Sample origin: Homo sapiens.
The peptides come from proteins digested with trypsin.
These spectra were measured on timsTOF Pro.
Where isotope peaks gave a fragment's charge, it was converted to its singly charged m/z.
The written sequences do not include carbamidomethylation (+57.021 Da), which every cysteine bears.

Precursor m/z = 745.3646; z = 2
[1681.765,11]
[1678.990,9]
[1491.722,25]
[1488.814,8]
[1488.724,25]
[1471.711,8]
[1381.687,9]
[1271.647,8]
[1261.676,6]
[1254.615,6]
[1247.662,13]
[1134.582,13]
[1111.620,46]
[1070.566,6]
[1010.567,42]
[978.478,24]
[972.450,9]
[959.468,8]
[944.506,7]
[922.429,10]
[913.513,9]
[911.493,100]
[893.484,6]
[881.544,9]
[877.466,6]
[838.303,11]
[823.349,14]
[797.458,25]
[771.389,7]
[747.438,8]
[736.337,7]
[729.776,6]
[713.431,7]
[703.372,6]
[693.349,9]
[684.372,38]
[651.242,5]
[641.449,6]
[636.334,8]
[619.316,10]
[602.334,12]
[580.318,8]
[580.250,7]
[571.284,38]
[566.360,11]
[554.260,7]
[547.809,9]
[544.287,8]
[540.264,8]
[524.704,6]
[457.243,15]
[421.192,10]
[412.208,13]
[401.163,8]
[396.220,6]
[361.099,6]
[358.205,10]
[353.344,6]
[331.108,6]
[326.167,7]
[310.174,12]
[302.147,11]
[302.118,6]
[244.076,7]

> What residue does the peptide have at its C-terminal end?
That is lysine (K).

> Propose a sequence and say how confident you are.
* MSCTVNLLNFYK [99%]

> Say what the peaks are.
310.17: y2
361.10: b3-H2O
457.24: y3
547.81: y9-NH3++
554.26: y4-NH3
571.28: y4
636.33: y10++
684.37: y5
797.46: y6
911.49: y7
1010.57: y8
1111.62: y9
1254.62: y10-NH3
1271.65: y10

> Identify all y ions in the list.
y2, y3, y4, y5, y6, y7, y8, y9 and y10.

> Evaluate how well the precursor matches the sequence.
The calculated value is m/z 745.3625, and the resulting error is +2.8 ppm.

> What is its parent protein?
Dedicator of cytokinesis protein 2 (DOCK2, Q92608), residues 1201 to 1212.

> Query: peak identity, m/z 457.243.
The ion observed at m/z 457.243 is y3. It represents the last 3 residues (FYK), charge 1+.